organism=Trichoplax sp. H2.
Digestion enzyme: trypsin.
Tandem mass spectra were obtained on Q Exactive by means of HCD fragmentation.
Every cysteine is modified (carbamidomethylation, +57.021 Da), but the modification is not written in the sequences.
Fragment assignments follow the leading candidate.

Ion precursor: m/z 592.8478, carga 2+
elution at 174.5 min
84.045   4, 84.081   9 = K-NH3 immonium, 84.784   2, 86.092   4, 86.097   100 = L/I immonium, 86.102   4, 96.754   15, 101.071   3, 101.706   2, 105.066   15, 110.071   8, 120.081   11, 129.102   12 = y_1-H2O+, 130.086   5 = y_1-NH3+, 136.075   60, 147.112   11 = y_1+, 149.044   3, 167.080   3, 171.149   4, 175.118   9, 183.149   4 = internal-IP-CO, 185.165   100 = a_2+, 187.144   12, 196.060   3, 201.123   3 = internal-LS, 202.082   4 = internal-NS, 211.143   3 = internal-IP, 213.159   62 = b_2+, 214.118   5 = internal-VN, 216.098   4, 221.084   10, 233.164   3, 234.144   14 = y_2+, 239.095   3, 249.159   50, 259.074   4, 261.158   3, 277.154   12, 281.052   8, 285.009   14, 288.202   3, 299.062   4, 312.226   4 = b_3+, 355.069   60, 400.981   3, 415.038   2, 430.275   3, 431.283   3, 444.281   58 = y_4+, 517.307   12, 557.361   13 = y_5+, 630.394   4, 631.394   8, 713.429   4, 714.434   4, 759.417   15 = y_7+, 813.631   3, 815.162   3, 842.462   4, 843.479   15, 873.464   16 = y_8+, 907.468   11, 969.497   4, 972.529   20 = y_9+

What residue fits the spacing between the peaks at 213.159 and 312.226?
Gap of 99.067 observed, consistent with residue mass 99.068 for valine (V).

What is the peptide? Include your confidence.
LVVNSDIPLSK
Certainty: 99%
Other contenders: none in contention

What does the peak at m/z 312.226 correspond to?
m/z 312.226 is assigned as b_3+, that is, the first 3 residues (LVV), charge 1+.